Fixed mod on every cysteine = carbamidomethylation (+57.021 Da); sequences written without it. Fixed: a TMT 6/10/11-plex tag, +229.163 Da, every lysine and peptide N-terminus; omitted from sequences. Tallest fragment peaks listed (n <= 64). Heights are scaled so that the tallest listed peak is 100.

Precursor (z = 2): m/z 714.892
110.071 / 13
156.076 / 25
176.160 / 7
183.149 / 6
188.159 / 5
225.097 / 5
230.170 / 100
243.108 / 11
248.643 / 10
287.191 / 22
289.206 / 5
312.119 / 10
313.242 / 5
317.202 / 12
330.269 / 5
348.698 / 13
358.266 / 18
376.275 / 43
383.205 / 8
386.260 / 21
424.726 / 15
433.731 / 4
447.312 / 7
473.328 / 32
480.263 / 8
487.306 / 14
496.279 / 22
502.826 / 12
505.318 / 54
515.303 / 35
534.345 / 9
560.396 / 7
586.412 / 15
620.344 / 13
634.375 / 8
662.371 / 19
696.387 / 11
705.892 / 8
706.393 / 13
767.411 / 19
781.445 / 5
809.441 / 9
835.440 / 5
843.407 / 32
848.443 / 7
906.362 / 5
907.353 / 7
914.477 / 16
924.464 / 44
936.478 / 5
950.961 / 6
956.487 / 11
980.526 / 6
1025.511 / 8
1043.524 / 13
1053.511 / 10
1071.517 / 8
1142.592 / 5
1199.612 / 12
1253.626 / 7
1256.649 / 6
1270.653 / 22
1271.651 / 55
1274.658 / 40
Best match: GVEFFDEK
Conf.: firm, 99%
Chemical formula: C61[13C]8H103N11[15N]2O19
Bond coverage: 7 of 7
Precursor neutral mass: 1427.769 Da
Termini: one end was not made by the enzyme
Order taken from the database: none
Fragment ions: 376.275 y1, 505.318 y2, 620.344 y3, 767.411 y4, 914.477 y5, 1043.524 y6, 1142.592 y7, 287.191 b1, 386.260 b2, 515.303 b3, 662.371 b4, 809.441 b5, 924.464 b6, 1053.511 b7, 1025.511 y6-H2O, 358.266 a2, 487.306 a3, 634.375 a4, 781.445 a5, 705.892 parent-H2O++, 230.170 whole tag, 706.393 parent-H2O++ isotope

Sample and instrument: The study covers Homo sapiens and Mus musculus. Lysis, reduction/alkylation, SP3 trypsin digestion, TMT isobaric labelling, pooling, offline high pH reversed-phase fractionation; nanoLC C18 with DDA on Orbitrap Fusion Lumos, positive mode. Conditions of this sample: method: TMT isobaric labelling, high pH reversed-phase fractionation, nanoLC-MS/MS DDA; fraction: fraction 11. Digest: trypsin. Fragmentation = HCD.